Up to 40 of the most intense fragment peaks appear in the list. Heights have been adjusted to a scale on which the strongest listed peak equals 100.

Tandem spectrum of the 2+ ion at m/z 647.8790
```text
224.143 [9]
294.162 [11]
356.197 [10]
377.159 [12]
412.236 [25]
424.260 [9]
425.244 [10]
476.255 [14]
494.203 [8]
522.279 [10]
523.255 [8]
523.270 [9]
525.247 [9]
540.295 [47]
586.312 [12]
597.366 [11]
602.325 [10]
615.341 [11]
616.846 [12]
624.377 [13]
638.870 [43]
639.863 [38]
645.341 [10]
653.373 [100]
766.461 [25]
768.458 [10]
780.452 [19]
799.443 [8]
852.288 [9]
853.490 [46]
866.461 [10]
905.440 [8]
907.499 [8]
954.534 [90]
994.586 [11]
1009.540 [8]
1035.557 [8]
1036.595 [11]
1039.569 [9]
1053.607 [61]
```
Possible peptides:
1. QIVTSLLQAGHK - 0.99
Modified residues: none
Theoretical neutral mass: 1293.7405 Da
Matched intensity: 63%
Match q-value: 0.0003
Neutral mass: 1293.743 Da
Order taken from the database: Q1-I2, A9-K12
Fragment matches:
224.143	b(2)-H2O
412.236	y(4)
424.260	b(4)-H2O
425.244	b(4)-NH3
523.255	y(5)-NH3
540.295	y(5)
624.377	b(6)-H2O
638.870	parent-H2O 2+
653.373	y(6)
766.461	y(7)
853.490	y(8)
954.534	y(9)
1036.595	y(10)-NH3
1053.607	y(10)

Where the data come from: The enzyme used for digestion was trypsin.